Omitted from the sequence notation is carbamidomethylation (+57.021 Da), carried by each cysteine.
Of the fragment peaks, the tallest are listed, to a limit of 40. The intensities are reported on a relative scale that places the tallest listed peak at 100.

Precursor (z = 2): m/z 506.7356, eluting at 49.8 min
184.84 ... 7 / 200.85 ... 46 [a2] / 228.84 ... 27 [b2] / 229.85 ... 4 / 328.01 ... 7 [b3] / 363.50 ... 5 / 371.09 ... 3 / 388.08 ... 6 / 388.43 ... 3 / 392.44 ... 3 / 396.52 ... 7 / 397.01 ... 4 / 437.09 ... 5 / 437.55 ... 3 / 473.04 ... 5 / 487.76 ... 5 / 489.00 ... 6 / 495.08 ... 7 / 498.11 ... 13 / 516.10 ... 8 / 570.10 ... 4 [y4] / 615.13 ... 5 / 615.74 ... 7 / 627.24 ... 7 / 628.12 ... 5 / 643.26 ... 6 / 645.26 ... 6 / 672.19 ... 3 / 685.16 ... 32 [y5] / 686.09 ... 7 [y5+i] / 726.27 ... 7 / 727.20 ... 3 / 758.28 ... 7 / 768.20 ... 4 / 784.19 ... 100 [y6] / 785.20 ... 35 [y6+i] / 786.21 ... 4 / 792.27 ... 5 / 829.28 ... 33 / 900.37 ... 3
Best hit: DIVDMYEK
Assignment confidence: strong
Also possible: none
Modified residues: none
Chemical formula: C44H69N9O16S
Calculated monoisotopic mass: 1011.4583 Da
Neutral mass: 1011.457 Da

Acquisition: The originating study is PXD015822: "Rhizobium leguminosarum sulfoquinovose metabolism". Taxon: Rhizobium cf. leguminosarum. The sample was digested using trypsin. Mass spectrometer: LTQ Orbitrap Elite. Fragmentation method: CID. Fragment m/z values are accurate only to about 0.5.